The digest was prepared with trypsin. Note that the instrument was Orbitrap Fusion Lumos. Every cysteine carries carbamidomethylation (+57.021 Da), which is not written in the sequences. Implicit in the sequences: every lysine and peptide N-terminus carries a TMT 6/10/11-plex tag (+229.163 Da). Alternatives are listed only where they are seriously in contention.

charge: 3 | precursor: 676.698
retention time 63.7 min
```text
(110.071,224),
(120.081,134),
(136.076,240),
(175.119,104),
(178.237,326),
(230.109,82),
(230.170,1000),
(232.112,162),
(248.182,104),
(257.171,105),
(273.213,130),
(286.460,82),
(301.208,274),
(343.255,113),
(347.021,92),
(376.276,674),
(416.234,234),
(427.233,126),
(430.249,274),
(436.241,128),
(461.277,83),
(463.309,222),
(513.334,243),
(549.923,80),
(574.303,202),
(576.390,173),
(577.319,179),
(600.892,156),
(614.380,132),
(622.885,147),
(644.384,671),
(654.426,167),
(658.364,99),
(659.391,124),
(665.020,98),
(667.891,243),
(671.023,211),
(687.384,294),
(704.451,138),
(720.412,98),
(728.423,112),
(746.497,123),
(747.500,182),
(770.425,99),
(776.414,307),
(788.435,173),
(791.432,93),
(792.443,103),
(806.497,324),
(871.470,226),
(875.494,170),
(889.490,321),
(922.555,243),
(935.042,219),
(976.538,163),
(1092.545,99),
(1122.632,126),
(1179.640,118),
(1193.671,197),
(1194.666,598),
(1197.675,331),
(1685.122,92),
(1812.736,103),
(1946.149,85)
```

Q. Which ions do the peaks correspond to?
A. 376.28 = y(1), 513.33 = y(2), 257.17 = y(2)++, 614.38 = y(3), 728.42 = y(4), 875.49 = y(5), 976.54 = y(6), 574.30 = b(4), 687.38 = b(5), 788.44 = b(6), 889.49 = b(7), 770.43 = b(6)-H2O, 871.47 = b(7)-H2O, 659.39 = a(5), 671.02 = prec-NH3+++, 110.07 = immonium H, 120.08 = immonium F, 136.08 = immonium Y, 230.17 = whole tag

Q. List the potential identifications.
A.
- GAESITTYTFNTHK [near certain]

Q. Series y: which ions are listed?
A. y1, y2, y3, y4, y5 and y6.

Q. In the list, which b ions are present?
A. b4, b5, b6 and b7.

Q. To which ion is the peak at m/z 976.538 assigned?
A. The signal at m/z 976.538 corresponds to y(6), namely the last 6 residues (TFNTHK), charge 1+.